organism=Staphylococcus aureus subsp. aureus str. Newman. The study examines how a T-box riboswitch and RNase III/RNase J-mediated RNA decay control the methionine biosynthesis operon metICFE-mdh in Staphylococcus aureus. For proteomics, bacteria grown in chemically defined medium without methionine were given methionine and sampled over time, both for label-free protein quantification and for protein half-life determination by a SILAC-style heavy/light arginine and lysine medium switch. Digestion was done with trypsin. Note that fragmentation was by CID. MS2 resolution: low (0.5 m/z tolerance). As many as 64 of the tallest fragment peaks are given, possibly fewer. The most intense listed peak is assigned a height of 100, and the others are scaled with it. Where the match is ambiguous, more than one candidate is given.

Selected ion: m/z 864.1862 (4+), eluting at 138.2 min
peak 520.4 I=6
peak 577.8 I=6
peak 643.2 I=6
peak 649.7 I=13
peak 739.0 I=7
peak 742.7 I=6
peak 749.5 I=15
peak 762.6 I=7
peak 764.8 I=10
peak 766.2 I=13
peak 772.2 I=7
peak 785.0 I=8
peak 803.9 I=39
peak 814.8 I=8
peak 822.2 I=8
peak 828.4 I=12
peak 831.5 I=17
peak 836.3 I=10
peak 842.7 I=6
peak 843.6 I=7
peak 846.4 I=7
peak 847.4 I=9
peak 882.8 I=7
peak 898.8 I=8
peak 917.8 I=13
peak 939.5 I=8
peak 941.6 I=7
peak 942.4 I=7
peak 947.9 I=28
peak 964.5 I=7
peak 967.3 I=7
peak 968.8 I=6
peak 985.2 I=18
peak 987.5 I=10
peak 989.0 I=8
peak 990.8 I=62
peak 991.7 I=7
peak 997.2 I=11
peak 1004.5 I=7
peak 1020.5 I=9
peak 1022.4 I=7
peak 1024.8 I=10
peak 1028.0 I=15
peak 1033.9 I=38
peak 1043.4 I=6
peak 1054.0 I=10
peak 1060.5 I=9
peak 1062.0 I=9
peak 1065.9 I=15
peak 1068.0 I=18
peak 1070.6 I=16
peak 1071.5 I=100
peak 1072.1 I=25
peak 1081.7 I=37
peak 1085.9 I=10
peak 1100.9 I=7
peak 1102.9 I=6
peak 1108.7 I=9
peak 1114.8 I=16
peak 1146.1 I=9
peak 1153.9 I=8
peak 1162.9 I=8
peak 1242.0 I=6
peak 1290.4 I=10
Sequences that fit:
* LELEEANDK[Label:13C(6)15N(2)]LANINDK[Label:13C(6)15N(2)]LDDMYDLIEHEVK[Label:13C(6)15N(2)] [0.99]
Modified residues: a heavy SILAC label on K9, a heavy SILAC label on K16 and a heavy SILAC label on K29; Formula: C130[13C]18H237N31[15N]6O54S; Calculated monoisotopic mass: 3452.7083 Da; Mass error: +2.1 ppm; Explained intensity: 38%; Cleavages seen: 13 of 28; Protein match: Septation ring formation regulator EzrA (ezrA, A6QHQ1); Residues: 275-303
Ion assignments:
520.4: y4+
762.6: y6+
997.2: y16++
1054.0: y17++
1146.1: y19++
947.9: y24+++
1033.9: y26+++
1071.5: y27+++
1028.0: b18++
1085.9: b19++
822.2: b21+++
1290.4: b22++
1024.8: b26+++
990.8: y25+++ or y8+